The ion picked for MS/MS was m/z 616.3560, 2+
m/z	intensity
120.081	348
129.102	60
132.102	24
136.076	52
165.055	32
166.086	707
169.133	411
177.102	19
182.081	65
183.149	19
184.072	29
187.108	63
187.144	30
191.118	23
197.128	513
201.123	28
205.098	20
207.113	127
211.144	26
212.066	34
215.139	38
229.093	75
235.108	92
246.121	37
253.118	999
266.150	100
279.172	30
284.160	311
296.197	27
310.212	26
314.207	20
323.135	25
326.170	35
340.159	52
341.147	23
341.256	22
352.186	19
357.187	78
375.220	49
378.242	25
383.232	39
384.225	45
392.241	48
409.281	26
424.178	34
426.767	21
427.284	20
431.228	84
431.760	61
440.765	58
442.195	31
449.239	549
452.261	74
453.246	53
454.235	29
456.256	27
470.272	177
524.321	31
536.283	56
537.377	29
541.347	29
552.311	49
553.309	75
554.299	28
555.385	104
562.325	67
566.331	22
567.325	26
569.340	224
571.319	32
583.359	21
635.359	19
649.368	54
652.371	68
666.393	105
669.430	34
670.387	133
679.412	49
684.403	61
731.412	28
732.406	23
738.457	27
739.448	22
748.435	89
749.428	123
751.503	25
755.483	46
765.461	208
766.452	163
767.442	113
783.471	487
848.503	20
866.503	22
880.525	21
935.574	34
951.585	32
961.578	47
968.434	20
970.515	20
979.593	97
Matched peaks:
m/z 166.086: y1
m/z 253.118: y2
m/z 352.186: y3
m/z 449.239: y4
m/z 562.325: y5
m/z 229.093: b2
m/z 357.187: b3
m/z 470.272: b4
m/z 569.340: b5
m/z 670.387: b6
m/z 783.471: b7
m/z 392.241: b7^2
m/z 880.525: b8
m/z 440.765: b8^2
m/z 979.593: b9
m/z 235.108: y2-H2O
m/z 431.228: y4-H2O
m/z 212.066: b2-NH3
m/z 340.159: b3-NH3
m/z 452.261: b4-H2O
m/z 453.246: b4-NH3
m/z 552.311: b5-NH3
m/z 652.371: b6-H2O
m/z 765.461: b7-H2O
m/z 766.452: b7-NH3
m/z 383.232: b7-H2O^2
m/z 431.760: b8-H2O^2
m/z 961.578: b9-H2O
m/z 541.347: a5
m/z 169.133: internal-PV-CO
m/z 183.149: internal-LP-CO
m/z 187.108: internal-VS
m/z 187.144: internal-TL-CO
m/z 197.128: internal-PV
m/z 201.123: internal-VT
m/z 211.144: internal-LP
m/z 215.139: internal-TL
m/z 266.150: internal-PVS-H2O
m/z 284.160: internal-PVS
m/z 296.197: internal-LVT-H2O
m/z 310.212: internal-LPV
m/z 314.207: internal-LVT
m/z 341.256: internal-KLV
m/z 120.081: Imm-F
Best hit: NNKLVTLPVSF
ID confidence: 99%
Alternative assignments: none close
Modifications: none; Elemental formula: C57H94N14O16; Calculated mass: 1230.6972 Da; Bonds covered: 9 of 10; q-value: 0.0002; Protein match: Leucine-rich repeat-containing protein 59 (LRRC59, Q96AG4); Protein positions: 94-104; Observed mass: 1230.697 Da; Order not shown by the fragments: none

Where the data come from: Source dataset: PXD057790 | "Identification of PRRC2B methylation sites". The sample was obtained from Homo sapiens. Anti-HA immunoprecipitation from HEK 293T cells; S-trap digestion with chymotrypsin, reduction and alkylation, Oasis HLB cleanup; nanoAcquity nanoLC on Q Exactive Plus, DDA Top10; Proteome Discoverer search for arginine methylation. The sample: strain: HEK 293T; extract: chymotrypsin digest. The peptides come from proteins digested with chymotrypsin. MS/MS fragmentation: HCD.